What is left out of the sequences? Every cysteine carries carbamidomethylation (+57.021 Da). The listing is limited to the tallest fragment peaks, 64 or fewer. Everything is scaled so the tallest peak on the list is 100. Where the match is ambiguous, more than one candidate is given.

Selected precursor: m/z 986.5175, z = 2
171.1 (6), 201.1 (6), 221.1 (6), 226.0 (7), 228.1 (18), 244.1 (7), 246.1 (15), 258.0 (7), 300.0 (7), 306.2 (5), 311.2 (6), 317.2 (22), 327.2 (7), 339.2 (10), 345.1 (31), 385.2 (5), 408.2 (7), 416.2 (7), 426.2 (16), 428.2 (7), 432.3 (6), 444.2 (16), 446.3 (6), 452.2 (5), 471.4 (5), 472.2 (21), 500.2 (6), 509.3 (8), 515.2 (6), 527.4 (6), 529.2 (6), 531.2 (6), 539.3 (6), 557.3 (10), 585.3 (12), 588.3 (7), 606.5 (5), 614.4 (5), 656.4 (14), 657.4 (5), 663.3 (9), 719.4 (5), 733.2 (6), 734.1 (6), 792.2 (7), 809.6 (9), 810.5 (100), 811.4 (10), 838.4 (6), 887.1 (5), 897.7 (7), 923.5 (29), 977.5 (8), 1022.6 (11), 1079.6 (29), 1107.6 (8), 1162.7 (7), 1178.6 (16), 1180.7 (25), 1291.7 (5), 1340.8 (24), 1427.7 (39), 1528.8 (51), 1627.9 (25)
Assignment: TSGVVTSCTGVLPQLSMVK[+8.0142]
Estimated probability: 0.99
Modified residues: a heavy SILAC label on K19; Mass error: -2.8 ppm; Explained intensity: 66%; Bond coverage: 13 of 18; Neutral mass: 1971.020 Da; Stretches of unproven order: T1-G3, P13-Q14, M17-K19
Annotated peaks:
171.1 6 b2-18
201.1 6 ?
221.1 6 ?
226.0 7 ?
228.1 18 b3-18
244.1 7 ?
246.1 15 b3
258.0 7 ?
300.0 7 ?
306.2 5 ?
311.2 6 ?
317.2 22 a4
327.2 7 b4-18
339.2 10 ?
345.1 31 b4
385.2 5 y3
408.2 7 ?
416.2 7 a5
426.2 16 b5-18
428.2 7 ?
432.3 6 ?
444.2 16 b5
446.3 6 ?
452.2 5 ?
471.4 5 ?
472.2 21 y4
500.2 6 ?
509.3 8 ?
515.2 6 ?
527.4 6 b6-18
529.2 6 ?
531.2 6 ?
539.3 6 ?
557.3 10 ?
585.3 12 y5
588.3 7 ?
606.5 5 ?
614.4 5 b7-18
656.4 14 ?
657.4 5 ?
663.3 9 ?
719.4 5 ?
733.2 6 ?
734.1 6 ?
792.2 7 ?
809.6 9 ?
810.5 100 y7
811.4 10 y7 isotope
838.4 6 ?
887.1 5 ?
897.7 7 ?
923.5 29 y8
977.5 8 precursor-18^2+
1022.6 11 y9
1079.6 29 y10
1107.6 8 ?
1162.7 7 ?
1178.6 16 ?
1180.7 25 y11
1291.7 5 ?
1340.8 24 y12
1427.7 39 y13
1528.8 51 y14
1627.9 25 y15

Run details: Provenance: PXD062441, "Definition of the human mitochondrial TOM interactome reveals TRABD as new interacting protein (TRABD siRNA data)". The sample analysed here came from Homo sapiens. The study maps the human mitochondrial TOM complex interactome and identifies TRABD as a new interactor. In this dataset, HEK293 cells were treated with TRABD siRNA or non-targeting siRNA, SILAC labelled, and lysates were mixed to measure the effect of TRABD knockdown on the cellular proteome, in four biological replicates with a label switch. Conditions of this sample: strain: HEK293 Flp-In T-REx; material: whole cell lysate; medium: SILAC DMEM high glucose with 10% dialyzed FBS; time: 72 h after siRNA transfection; silac mix: TRABD siRNA versus non-targeting siRNA. Proteins were proteolysed with trypsin. Mass spectrometer: Orbitrap Ascend. Fragmentation method: HCD. MS2 resolution: low (0.5 m/z tolerance).